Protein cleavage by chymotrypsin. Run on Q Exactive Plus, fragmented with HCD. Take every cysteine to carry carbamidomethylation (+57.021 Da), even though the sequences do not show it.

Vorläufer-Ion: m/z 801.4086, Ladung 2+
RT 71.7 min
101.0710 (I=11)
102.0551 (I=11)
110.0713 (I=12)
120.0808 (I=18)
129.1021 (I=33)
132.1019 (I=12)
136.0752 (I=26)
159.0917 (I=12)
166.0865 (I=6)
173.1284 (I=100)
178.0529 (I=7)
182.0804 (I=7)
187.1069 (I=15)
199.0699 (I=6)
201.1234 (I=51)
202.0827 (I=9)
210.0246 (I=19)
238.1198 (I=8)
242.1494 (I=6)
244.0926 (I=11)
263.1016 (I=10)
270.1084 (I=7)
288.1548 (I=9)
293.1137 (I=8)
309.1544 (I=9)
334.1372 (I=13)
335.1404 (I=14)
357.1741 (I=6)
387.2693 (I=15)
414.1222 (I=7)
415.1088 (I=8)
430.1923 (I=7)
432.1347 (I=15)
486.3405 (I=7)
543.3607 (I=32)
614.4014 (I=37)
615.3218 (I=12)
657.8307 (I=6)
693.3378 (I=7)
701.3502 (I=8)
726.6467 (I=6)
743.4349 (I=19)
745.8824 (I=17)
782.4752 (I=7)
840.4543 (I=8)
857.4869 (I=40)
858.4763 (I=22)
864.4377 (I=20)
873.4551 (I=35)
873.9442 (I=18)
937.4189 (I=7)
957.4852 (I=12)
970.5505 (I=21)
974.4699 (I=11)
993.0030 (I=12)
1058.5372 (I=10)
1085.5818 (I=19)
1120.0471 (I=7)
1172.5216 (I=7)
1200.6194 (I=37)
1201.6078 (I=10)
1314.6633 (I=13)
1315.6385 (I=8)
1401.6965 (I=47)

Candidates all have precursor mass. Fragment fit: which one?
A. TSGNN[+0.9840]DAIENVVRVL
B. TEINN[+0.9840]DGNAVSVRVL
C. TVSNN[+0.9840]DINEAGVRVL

TVSNN[+0.9840]DINEAGVRVL, listed as C. A count of matched b and y ions gives 3 for A, 3 for B and 15 for C.

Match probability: 95%
Ion assignments:
ion	m/z
E immonium	102.06
y1	132.10
a2	173.13
VS internal	187.11
b2	201.12
SN internal	202.08
NE internal	244.09
b3	288.15
INE internal	357.17
y3	387.27
SNN[+0.9840]D internal	432.13
y4	486.34
y5	543.36
y6	614.40
y12++	657.83
y13++	701.35
y7	743.43
y8-NH3	840.45
y8	857.49
y10	1085.58
y11	1200.62
y12	1314.66
y13	1401.70